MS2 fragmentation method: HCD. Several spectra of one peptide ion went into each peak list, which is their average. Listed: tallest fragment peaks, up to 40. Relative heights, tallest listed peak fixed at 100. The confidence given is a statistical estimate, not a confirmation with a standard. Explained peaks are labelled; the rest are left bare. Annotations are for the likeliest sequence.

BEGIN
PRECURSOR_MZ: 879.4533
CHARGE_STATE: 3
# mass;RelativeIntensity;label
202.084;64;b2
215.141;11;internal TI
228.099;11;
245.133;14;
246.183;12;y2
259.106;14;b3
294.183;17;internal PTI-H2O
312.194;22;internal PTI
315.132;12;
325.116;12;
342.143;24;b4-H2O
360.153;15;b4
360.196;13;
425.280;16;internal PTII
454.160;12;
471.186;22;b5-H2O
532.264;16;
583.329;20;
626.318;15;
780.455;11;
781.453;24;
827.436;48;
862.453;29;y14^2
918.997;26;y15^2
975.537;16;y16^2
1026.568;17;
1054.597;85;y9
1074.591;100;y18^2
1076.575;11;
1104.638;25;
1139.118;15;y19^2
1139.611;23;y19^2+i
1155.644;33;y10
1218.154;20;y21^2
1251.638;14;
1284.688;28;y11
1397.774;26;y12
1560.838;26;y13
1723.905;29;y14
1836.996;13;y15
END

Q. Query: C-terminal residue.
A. Lysine (K).

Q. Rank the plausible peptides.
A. NSGTEPTIIYYLETPPTRDELVK, probability 0.99

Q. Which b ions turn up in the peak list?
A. b2, b3 and b4.

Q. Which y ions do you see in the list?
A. y2, y9, y10, y11, y12, y13, y14, y15, y16, y18, y19 and y21.

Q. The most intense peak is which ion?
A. The m/z 1074.591 peak is y18^2, meaning the last 18 residues (PTIIYYLETPPTRDELVK), charge 2+.